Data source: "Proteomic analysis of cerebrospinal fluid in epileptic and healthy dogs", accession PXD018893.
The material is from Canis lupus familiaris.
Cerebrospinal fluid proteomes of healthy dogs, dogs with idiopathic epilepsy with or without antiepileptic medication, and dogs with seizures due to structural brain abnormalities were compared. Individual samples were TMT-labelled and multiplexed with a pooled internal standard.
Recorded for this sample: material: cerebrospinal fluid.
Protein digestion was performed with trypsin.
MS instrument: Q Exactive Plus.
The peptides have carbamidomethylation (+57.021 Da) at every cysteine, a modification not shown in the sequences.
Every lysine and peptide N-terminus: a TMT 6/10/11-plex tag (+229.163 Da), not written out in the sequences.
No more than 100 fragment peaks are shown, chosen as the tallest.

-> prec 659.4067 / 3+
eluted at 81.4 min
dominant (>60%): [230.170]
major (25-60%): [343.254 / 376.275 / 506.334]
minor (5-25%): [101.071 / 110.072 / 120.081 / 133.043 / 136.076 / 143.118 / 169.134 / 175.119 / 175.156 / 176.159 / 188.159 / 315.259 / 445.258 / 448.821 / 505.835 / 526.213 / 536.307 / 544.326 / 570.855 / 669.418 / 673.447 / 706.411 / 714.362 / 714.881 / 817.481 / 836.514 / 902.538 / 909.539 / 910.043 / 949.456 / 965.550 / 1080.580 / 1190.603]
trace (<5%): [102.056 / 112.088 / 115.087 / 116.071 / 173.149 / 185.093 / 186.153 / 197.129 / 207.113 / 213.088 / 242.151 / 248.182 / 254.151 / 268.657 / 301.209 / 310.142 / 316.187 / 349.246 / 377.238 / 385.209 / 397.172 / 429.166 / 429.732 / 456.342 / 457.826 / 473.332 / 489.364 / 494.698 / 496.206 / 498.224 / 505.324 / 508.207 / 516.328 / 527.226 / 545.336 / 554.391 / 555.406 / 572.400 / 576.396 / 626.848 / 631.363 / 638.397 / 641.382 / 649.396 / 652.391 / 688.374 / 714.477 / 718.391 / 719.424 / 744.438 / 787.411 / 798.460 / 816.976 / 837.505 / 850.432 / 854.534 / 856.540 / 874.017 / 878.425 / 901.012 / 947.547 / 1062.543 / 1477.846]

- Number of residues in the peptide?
  11 residues long.

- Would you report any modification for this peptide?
  Yes, deamidation on N5.

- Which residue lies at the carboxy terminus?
  K (lysine).

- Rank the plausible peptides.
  {"LPVKN(deam)EYPSIK": "99%"}

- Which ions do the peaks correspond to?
  102.056 = immonium E; 136.076 = immonium Y; 230.170 = whole tag; 315.259 = a1; 343.254 = b1; 376.275 = y1; 448.821 = b4++; 489.364 = y2; 506.334 = b5++; 554.391 = internal PVK; 570.855 = b6++; 576.396 = y3; 652.391 = b7++; 669.418 = internal PVKN(deam); 673.447 = y4; 719.424 = y8++; 744.438 = b9++; 798.460 = internal PVKN(deam)E; 817.481 = y10++; 836.514 = y5; 947.547 = y6-H2O; 965.550 = y6; 1080.580 = y7

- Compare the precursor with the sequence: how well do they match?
  The theoretical value, m/z 659.4060, yields a relative error of +1.0 ppm.

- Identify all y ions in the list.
  y1, y2, y3, y4, y5, y6, y7, y8 and y10.

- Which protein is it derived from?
  NPC intracellular cholesterol transporter 2 (NPC2, Q28895), residues 113 to 123 (shared; other genes: 4).

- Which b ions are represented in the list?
  b1, b4, b5, b6, b7 and b9.